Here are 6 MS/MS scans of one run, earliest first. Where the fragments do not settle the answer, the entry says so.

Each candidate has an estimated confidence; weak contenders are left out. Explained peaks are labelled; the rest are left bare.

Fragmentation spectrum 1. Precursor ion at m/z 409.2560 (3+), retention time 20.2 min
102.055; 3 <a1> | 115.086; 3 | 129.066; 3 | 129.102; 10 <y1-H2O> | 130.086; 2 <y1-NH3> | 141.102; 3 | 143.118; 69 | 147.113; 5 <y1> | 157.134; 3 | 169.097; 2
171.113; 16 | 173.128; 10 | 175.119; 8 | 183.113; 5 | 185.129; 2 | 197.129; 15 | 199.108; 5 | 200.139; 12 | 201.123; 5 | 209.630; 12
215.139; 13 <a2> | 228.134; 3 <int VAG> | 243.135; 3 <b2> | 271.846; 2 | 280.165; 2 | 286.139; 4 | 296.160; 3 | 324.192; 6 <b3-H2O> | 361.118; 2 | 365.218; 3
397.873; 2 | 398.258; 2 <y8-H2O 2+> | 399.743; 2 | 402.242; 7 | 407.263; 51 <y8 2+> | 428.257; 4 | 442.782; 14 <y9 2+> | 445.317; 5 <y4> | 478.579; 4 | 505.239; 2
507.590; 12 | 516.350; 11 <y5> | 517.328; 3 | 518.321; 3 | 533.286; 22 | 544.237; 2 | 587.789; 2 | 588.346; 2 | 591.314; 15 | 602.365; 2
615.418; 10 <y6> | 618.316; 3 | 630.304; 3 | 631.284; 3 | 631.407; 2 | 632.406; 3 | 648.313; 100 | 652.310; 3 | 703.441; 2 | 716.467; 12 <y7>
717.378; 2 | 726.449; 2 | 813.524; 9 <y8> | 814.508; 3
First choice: EIVAPTVAGLKK (prob. 99%)
Theoretical neutral mass: 1224.7442 Da | Cleavages seen: 8 of 11

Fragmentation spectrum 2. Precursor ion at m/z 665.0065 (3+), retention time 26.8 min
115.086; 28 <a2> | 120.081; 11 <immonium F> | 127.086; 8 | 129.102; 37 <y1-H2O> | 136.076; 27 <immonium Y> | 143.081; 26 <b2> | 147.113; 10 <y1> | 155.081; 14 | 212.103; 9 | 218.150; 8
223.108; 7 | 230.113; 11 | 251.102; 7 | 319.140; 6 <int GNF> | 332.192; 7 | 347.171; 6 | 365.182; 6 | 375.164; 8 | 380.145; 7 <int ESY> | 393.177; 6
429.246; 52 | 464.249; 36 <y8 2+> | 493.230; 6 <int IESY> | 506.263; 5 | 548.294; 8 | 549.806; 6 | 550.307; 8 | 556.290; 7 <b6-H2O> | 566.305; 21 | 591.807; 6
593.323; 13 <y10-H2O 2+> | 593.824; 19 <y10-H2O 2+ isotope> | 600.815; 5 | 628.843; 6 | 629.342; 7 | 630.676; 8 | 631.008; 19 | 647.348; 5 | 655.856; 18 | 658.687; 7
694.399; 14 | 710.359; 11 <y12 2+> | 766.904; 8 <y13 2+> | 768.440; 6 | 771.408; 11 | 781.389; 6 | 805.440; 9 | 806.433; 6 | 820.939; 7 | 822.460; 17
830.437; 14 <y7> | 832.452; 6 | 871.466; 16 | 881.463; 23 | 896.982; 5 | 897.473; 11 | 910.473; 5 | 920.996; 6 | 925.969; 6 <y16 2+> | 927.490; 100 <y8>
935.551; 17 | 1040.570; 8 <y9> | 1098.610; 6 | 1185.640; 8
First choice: AAGNFIESYIPPSKQNEK (prob. 90%)
Theoretical neutral mass: 1991.9953 Da | Cleavages seen: 7 of 17

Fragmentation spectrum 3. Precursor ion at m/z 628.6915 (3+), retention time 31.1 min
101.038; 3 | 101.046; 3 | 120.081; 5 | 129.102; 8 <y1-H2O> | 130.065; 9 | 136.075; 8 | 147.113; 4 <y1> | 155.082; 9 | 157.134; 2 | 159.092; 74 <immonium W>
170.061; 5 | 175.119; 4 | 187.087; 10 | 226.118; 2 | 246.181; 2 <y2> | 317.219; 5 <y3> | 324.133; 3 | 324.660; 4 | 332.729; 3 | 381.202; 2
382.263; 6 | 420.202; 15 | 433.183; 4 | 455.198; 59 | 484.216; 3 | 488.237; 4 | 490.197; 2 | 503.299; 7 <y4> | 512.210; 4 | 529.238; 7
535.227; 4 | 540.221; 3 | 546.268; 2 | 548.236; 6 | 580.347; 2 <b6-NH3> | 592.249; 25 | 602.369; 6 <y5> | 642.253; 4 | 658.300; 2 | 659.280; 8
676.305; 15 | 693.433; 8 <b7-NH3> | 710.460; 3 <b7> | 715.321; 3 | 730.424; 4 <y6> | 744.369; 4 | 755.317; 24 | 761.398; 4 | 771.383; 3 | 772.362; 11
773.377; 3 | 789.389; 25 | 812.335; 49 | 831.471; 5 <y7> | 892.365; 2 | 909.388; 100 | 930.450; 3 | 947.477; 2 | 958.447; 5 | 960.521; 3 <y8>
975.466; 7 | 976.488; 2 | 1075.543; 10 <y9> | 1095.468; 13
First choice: QLGKVALVDETQVWAVK (prob. 99%)
Theoretical neutral mass: 1883.0516 Da | Cleavages seen: 10 of 16
Further peaks fit a co-eluting peptide: DKNGNFIWPGYGDNMR (3+, m/z 628.62): y1 175.12, y3 420.20, b5 529.24, y4 535.23, y5 592.25, b6 676.31, y6 755.32, b7 789.39, y7 812.34, y8 909.39, b8 975.47, y9 1095.47

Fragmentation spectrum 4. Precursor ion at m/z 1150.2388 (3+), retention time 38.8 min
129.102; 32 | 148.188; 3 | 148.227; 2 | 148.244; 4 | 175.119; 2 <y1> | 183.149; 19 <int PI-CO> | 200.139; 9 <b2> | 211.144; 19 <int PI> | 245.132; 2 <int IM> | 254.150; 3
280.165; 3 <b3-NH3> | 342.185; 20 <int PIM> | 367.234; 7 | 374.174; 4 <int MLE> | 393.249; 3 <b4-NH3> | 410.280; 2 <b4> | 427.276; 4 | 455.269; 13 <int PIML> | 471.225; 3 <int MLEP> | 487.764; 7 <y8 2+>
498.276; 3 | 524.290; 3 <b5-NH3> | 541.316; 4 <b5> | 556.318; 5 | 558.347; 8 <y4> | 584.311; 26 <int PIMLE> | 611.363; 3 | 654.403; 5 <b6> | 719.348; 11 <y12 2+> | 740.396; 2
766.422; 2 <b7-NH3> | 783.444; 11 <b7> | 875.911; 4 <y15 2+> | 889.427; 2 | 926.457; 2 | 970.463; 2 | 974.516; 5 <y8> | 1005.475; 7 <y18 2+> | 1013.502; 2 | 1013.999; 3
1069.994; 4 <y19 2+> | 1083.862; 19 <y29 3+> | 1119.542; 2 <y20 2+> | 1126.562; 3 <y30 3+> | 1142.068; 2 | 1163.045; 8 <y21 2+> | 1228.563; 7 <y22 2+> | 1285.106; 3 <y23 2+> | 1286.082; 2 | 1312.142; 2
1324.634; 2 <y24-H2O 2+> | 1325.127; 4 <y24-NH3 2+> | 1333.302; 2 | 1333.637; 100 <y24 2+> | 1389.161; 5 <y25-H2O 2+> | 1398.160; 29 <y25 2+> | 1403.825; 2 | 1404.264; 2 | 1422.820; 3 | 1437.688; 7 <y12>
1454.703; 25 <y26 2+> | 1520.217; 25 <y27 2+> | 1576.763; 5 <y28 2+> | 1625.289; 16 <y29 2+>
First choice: AKPIMLEPIMSVEASTPTDYQGDIMGDLNRR (prob. 99%)
Theoretical neutral mass: 3447.6836 Da | Cleavages seen: 18 of 30

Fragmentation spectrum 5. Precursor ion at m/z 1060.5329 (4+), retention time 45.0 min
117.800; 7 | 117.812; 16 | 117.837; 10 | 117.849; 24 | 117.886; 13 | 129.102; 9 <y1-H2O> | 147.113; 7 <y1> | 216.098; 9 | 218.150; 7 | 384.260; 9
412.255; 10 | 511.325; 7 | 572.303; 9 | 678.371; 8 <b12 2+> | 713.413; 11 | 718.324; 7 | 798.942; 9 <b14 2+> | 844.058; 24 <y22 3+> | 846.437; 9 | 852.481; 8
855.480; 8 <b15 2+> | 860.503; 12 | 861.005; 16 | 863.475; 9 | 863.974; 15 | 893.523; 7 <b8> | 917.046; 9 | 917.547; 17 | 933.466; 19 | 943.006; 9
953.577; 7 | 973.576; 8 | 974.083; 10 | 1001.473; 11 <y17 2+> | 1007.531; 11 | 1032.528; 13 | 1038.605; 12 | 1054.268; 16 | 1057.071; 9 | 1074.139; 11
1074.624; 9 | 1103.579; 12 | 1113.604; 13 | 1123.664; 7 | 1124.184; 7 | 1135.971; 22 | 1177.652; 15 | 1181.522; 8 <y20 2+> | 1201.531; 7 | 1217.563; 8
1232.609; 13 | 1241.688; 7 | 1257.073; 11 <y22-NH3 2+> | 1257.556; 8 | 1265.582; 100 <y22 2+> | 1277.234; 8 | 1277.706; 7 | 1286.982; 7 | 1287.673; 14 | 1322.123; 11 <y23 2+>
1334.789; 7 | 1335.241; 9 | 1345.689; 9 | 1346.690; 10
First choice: GNPLELLRLGYELQLPANMDNVAYYGRGPEENYADRK (prob. 60%)
Further peaks fit a co-eluting peptide: AGLGLVDAKKLVEGTPAVILEAVSKDEANAAK (3+, m/z 1059.93): y2 218.15, b5 412.26, b6 511.33, y8 846.44, y9 933.47, b10 953.58, y10 1032.53, y11 1103.58, y12 1232.61

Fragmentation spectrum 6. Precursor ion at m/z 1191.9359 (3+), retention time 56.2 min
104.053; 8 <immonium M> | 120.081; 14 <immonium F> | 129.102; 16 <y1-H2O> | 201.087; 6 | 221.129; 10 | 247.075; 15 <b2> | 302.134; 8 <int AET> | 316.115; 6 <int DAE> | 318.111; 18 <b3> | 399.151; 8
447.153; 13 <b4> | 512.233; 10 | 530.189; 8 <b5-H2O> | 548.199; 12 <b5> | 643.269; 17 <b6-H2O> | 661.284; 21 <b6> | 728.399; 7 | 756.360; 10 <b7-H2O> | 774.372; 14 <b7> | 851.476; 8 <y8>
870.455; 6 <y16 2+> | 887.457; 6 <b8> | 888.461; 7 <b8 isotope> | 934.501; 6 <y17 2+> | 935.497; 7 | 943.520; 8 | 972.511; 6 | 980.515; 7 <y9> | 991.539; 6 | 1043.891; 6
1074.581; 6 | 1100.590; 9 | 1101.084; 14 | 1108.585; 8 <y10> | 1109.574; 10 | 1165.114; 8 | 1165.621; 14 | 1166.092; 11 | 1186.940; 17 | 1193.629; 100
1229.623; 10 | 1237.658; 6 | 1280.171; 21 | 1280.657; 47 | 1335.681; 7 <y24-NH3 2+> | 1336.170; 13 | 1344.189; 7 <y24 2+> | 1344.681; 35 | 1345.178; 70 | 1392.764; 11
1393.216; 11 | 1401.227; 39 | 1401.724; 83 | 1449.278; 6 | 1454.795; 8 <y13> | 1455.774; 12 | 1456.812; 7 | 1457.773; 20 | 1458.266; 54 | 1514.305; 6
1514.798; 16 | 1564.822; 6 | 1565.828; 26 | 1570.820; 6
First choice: MDAETLLLETEESMLKAVDFAKQEFSGVRTGK (prob. 90%)
Theoretical neutral mass: 3572.7742 Da | Cleavages seen: 13 of 31

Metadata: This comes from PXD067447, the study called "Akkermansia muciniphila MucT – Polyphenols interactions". The sample originates from Akkermansia muciniphila ATCC BAA-835. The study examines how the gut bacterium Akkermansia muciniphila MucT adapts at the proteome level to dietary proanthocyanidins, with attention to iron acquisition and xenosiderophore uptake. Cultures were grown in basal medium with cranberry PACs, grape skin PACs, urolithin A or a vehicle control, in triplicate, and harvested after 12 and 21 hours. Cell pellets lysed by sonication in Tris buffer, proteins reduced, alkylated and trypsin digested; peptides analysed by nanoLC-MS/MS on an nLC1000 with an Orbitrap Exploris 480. Conditions of this sample: strain: MucT (ATCC BAA-835); material: cells; medium: basal medium; treatment: vehicle control; time: 21 h. enzyme=trypsin. Mass spectrometer: Orbitrap Exploris 480. Fragmentation method: HCD.